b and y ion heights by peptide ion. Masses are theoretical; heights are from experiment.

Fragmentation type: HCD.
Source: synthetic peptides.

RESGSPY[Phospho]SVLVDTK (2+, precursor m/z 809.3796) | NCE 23
147.113 7 y1+
248.160 100 y2+
286.151 18 b2+
363.187 43 y3+
373.183 7 b3+
430.204 5 b4+
462.256 24 y4+
517.237 35 b5+
522.213 5 b9++
575.340 13 y5+
578.755 4 b10++
628.290 6 b11++
736.327 20 b13++
1043.419 19 b9+
1101.523 29 y9+
1156.503 23 b10+
1255.572 39 b11+
1332.608 8 y12+
1370.599 93 b12+

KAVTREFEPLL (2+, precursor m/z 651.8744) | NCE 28
132.102 5 y1+
200.139 5 b2+
245.186 10 y2+
299.208 3 b3+
342.239 57 y3+
416.737 2 b7++
471.281 3 y4+
481.259 26 b8++
529.785 90 b9++
556.357 3 b5+
586.327 100 b10++
685.399 4 b6+
832.468 11 b7+
903.493 2 y7+
961.510 90 b8+
1004.541 12 y8+
1103.609 18 y9+
1171.647 6 b10+
1174.647 21 y10+

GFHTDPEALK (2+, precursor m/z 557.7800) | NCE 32
147.113 51 y1+
205.097 3 b2+
260.197 23 y2+
328.145 2 b6++
331.234 25 y3+
342.156 42 b3+
392.667 5 b7++
428.185 6 b8++
443.204 11 b4+
455.735 89 y8++
460.277 3 y4+
529.269 5 y9++
557.329 100 y5+
558.231 33 b5+
655.283 1 b6+
672.356 13 y6+
773.404 37 y7+
784.326 10 b7+
855.363 18 b8+
910.463 10 y8+
968.447 6 b9+

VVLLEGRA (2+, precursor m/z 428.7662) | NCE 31
199.144 32 b2+
273.156 1 y5++
303.178 16 y3+
312.228 5 b3+
432.220 29 y4+
545.304 43 y5+
658.388 100 y6+
757.457 11 y7+

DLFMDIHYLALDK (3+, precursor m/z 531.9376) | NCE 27
147.113 5 y1+
229.118 19 b2+
262.140 5 y2+
375.224 2 y3+
376.187 3 b3+
430.237 6 y7++
446.261 4 y4+
486.779 9 y8++
544.293 14 y9++
559.345 3 y5+
609.813 39 y10++
683.347 100 y11++
722.408 9 y6+
859.467 12 y7+
972.551 3 y8+
1087.578 8 y9+
1219.582 3 b10+

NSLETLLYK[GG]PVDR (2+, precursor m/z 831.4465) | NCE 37
175.119 49 y1+
202.082 34 b2+
290.146 5 y2+
315.166 40 b3+
444.209 9 b4+
486.267 77 y4+
545.257 5 b5+
658.341 3 b6+
728.405 47 y5+
891.468 100 y6+
1004.552 93 y7+
1117.636 42 y8+
1218.684 61 y9+
1347.727 40 y10+
1460.811 5 y11+

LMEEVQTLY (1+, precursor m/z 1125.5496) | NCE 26
182.081 5 y1+
245.132 11 b2+
295.165 7 y2+
374.174 16 b3+
396.213 6 y3+
503.217 68 b4+
524.271 50 y4+
602.285 79 b5+
623.340 10 y5+
730.344 68 b6+
752.383 2 y6+
831.392 100 b7+
881.425 9 y7+
944.476 72 b8+

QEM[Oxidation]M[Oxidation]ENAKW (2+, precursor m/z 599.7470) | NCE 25
205.097 100 y1+
258.108 20 b2+
333.192 75 y2+
404.229 36 y3+
405.144 5 b3+
471.196 33 y7++
497.702 13 b8++
518.272 33 y4+
535.718 5 y8++
552.179 3 b4+
647.315 29 y5+
681.222 7 b5+
794.350 39 y6+
795.265 7 b6+
866.302 37 b7+
941.386 39 y7+
994.397 9 b8+
1070.428 8 y8+

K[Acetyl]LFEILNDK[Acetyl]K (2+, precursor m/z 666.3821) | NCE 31
147.113 10 y1+
284.197 56 b2+
317.218 58 y2+
431.265 17 b3+
432.245 16 y3+
546.288 40 y4+
560.308 13 b4+
581.329 1 y9++
659.372 57 y5+
673.392 16 b5+
772.456 53 y6+
786.476 7 b6+
901.499 69 y7+
1015.546 18 b8+
1048.567 100 y8+
1161.651 58 y9+
1185.651 4 b9+

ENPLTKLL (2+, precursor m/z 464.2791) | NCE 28
132.102 20 y1+
244.093 24 b2+
245.186 12 y2+
341.146 1 b3+
342.736 100 y6++
373.281 11 y3+
399.758 2 y7++
474.329 24 y4+
587.413 11 y5+
684.465 68 y6+
796.456 6 b7+

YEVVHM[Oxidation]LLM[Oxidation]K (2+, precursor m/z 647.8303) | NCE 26
147.113 15 y1+
293.113 100 b2+
294.148 28 y2+
392.182 74 b3+
402.709 15 y6++
407.232 13 y3+
444.718 2 b7++
452.243 21 y7++
491.250 16 b4+
501.260 3 b8++
501.777 73 y8++
520.316 10 y4+
566.299 27 y9++
574.778 6 b9++
628.309 20 b5+
667.352 26 y5+
775.344 10 b6+
804.411 77 y6+
888.428 15 b7+
903.479 45 y7+
1001.512 28 b8+
1002.547 36 y8+
1131.590 2 y9+
1148.548 18 b9+

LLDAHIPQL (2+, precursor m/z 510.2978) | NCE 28
132.102 43 y1+
227.175 71 b2+
260.160 10 y2+
332.195 6 b6++
342.202 10 b3+
357.213 87 y3+
380.721 5 b7++
413.239 2 b4+
444.751 23 b8++
453.756 4 y8++
470.297 11 y4+
550.298 94 b5+
607.356 7 y5+
663.382 100 b6+
678.393 9 y6+
760.435 19 b7+
793.420 88 y7+
888.494 45 b8+
906.504 26 y8+

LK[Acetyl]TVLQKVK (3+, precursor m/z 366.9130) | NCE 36
147.113 59 y1+
246.181 51 y2+
284.197 100 b2+
374.276 40 y3+
385.245 81 b3+
484.313 35 b4+
502.335 24 y4+
615.419 40 y5+
714.487 13 y6+
815.535 9 y7+

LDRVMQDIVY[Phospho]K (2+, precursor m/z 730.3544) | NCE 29
147.113 17 y1+
385.219 7 b3+
390.142 100 y2+
429.711 7 b7++
484.288 5 b4+
486.253 7 b8++
489.211 24 y3+
602.295 21 y4+
615.328 5 b5+
616.299 24 y9++
657.302 2 b10++
717.322 8 y5+
743.387 9 b6+
858.414 59 b7+
971.498 44 b8+
976.421 7 y7+
1070.566 66 b9+
1075.489 3 y8+
1313.596 14 b10+